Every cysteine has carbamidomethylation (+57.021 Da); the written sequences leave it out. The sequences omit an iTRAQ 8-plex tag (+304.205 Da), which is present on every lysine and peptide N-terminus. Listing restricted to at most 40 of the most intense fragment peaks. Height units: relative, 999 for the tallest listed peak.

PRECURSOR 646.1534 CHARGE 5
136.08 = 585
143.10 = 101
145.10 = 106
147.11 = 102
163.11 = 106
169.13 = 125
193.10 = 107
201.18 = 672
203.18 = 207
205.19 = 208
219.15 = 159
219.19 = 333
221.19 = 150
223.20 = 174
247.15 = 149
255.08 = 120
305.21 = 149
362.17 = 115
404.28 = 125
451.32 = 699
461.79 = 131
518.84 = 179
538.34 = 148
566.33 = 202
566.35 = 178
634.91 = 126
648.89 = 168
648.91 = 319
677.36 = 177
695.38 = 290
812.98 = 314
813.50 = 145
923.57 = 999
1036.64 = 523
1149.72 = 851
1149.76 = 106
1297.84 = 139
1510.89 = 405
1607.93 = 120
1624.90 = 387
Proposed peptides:
  KADLLFVDNPVGTGYSFVEDK (good, 90%)
Modifications: only the fixed ones
Theoretical neutral mass: 3225.7690 Da
Precursor error: -11.9 ppm
Share of listed intensity explained: 51%
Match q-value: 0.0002
Neutral mass: 3225.731 Da
Order not fixed by the main ion series: K1-D3, V7-D8, P10-V18
Assignments: 451.32: y1, 566.35: y2, 695.38: y3, 923.57: b3, 1036.64: b4, 518.84: b4^2, 1149.76: b5, 648.91: b6^2, 1510.89: b8, 812.98: b9^2, 1607.93: b9-NH3, 219.15: internal FV-CO, 247.15: internal FV, 362.17: internal FVD, 136.08: imm. Y, 305.21: whole tag

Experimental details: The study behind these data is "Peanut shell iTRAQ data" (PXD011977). organism=Arachis hypogaea. Sample details: run type: fraction series; material: shell; extract: high-pH reversed-phase peptide fraction; itraq channels: mixed treatment conditions. Peptides were produced with trypsin as the protease. The experiment used TripleTOF 5600 as its mass spectrometer.